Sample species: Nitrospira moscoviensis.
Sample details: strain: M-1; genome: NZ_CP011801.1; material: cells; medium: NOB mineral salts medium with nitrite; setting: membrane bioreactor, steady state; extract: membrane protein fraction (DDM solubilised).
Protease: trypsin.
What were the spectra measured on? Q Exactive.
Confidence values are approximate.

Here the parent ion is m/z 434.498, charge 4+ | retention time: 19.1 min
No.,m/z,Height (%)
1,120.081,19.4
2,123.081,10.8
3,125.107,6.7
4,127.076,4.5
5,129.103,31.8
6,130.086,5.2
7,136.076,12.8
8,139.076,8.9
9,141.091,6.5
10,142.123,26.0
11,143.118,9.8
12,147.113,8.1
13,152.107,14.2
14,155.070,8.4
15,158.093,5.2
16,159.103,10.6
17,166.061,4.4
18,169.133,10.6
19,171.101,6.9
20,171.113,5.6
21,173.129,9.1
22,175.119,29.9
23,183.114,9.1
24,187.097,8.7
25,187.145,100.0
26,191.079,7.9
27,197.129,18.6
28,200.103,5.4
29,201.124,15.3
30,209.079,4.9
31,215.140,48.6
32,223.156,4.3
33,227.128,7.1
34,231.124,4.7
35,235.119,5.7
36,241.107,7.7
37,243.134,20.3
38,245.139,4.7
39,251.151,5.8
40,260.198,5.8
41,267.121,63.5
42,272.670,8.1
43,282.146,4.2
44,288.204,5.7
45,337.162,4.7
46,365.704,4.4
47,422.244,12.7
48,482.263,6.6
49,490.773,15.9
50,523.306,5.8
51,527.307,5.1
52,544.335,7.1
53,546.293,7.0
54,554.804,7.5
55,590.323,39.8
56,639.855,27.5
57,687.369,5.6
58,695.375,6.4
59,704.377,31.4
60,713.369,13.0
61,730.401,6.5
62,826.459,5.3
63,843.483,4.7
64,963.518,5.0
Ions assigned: 175.119 [y(1) +R], 544.335 [y(4) +NRV], 272.670 [y(4)^2], 730.401 [y(6) +GE], 365.704 [y(6)^2], 843.483 [y(7) +L], 422.244 [y(7)^2], 490.773 [y(8)^2 +H], 554.804 [y(9)^2 +Q], 590.323 [y(10)^2 +A], 639.855 [y(11)^2 +V], 704.377 [y(12)^2 +E], 215.140 [b(2) +LT], 158.093 [y(1)-NH3], 527.307 [y(4)-NH3], 713.369 [y(6)-NH3], 826.459 [y(7)-NH3], 963.518 [y(8)-NH3], 482.263 [y(8)-NH3^2], 546.293 [y(9)-NH3^2], 695.375 [y(12)-H2O^2], 197.129 [b(2)-H2O], 187.145 [a(2)], 143.118 [int. VA-CO], 171.113 [int. VA], 200.103 [int. AQ], 223.156 [int. HL-CO], 243.134 [int. LE], 251.151 [int. HL], 337.162 [int. AQH]
Leading candidate: LTLEVAQHLGENRVR 0.99
PTMs: none; Formula: C74H127N25O23; Monoisotopic mass: 1733.9537 Da; Bond coverage: 10 of 14; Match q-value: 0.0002; From protein: ATP synthase subunit beta (atpD, A0A0K2G7Z8); Organism: Nitrospira moscoviensis; Neutral mass: 1733.963 Da